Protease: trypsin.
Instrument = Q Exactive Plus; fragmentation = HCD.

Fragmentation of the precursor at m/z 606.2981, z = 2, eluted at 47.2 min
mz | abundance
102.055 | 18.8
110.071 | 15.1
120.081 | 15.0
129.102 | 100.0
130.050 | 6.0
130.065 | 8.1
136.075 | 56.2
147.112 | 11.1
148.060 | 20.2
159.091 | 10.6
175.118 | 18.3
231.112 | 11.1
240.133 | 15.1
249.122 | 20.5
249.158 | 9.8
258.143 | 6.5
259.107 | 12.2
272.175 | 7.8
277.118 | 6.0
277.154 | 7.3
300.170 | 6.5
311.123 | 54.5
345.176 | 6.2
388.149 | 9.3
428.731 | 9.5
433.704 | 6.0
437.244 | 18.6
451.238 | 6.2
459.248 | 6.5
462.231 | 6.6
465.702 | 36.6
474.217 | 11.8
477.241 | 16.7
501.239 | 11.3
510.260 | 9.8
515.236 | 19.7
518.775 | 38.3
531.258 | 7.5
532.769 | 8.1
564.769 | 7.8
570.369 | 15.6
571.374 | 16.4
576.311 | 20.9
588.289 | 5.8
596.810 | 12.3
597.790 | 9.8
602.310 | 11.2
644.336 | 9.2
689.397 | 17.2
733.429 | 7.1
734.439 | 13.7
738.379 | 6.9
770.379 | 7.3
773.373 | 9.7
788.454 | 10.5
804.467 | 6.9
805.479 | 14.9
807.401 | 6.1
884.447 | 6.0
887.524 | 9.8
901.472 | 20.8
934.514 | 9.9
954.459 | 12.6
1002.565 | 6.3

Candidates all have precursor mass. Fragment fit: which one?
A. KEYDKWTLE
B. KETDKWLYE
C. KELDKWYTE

KETDKWLYE, candidate B. How many b and y ions match? 4 for A, 10 for B and 4 for C.

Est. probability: 99%
Ions assigned: 136.08 -> imm. Y | 311.12 -> y2 | 901.47 -> b7 | 148.06 -> y1 | 102.06 -> imm. E | 240.13 -> b2-18 | 954.46 -> y7 | 474.22 -> b4 | 602.31 -> b5 | 159.09 -> imm. W | 597.79 -> precursor-17^2+ | 532.77 -> b8^2+ | 770.38 -> b6-18 | 738.38 -> y5 | 258.14 -> b2 | 345.18 -> TDK internal | 451.24 -> b7^2+ | 884.45 -> b7-17 | 130.05 -> y1-18